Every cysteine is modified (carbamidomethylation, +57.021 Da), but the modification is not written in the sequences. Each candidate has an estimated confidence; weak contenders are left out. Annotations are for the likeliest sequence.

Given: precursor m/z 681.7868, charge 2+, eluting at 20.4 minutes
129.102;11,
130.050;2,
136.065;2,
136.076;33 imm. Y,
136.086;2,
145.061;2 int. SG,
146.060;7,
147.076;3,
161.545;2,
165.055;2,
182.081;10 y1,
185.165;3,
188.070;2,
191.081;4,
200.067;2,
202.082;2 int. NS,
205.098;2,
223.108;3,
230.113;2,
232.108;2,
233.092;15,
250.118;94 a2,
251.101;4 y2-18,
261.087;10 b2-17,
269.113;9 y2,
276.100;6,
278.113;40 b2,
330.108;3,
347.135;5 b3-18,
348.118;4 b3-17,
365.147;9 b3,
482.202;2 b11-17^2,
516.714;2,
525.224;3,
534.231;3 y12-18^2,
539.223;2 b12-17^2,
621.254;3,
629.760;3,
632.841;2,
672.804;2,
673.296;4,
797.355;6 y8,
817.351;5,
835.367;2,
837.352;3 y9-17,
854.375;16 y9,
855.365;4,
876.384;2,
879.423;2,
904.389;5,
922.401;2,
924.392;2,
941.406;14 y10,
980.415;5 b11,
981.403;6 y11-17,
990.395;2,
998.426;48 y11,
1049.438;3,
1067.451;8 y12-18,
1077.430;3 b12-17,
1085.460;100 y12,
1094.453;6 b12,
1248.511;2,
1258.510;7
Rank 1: NYSGSGGRSGGNSY (very strong)
Calculated mass: 1361.5596 Da | Error: -0.4 ppm | Intensity explained: 78% | Bonds covered: 8 of 13 | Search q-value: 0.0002 | Protein match: Interleukin enhancer-binding factor 3 (ILF3, Q12906) | Residues: 808-821

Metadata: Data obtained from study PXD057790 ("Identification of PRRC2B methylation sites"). Sample species: Homo sapiens. Sample conditions: strain: HEK 293T; extract: chymotrypsin digest. The digest was prepared with chymotrypsin. Acquisition: HCD on Q Exactive.